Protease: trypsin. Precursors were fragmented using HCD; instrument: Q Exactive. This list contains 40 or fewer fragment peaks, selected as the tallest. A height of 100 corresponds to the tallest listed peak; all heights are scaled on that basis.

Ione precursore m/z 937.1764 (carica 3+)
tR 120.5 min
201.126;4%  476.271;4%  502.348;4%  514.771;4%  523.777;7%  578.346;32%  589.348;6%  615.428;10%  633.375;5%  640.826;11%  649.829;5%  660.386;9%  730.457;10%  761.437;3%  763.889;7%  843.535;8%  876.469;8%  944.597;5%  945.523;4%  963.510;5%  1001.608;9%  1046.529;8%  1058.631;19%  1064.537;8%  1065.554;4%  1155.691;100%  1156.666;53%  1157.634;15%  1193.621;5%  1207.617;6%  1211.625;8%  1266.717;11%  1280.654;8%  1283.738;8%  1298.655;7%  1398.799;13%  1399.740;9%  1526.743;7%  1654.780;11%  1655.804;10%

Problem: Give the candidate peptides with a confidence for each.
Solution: PLHQLATDSTFSLDQPGGTLDLTLIR (0.99)

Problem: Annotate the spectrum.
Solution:
ion	m/z
int. SL	201.126
b4	476.271
y4	502.348
b10-H2O^2	523.777
y11^2	578.346
b5	589.348
y5	615.428
y12-H2O^2	633.375
b12-H2O^2	640.826
b12^2	649.829
b6	660.386
y6	730.457
b7	761.437
b14^2	763.889
y7	843.535
b8	876.469
y8	944.597
b9	963.510
y9	1001.608
b10-H2O	1046.529
y10	1058.631
b10	1064.537
y11	1155.691
b11-H2O	1193.621
b11	1211.625
y12-NH3	1266.717
b12-H2O	1280.654
y12	1283.738
b12	1298.655
y13	1398.799
b14	1526.743
b15	1654.780

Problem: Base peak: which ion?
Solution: m/z 1155.691: y11, the last 11 residues (PGGTLDLTLIR), charge 1+.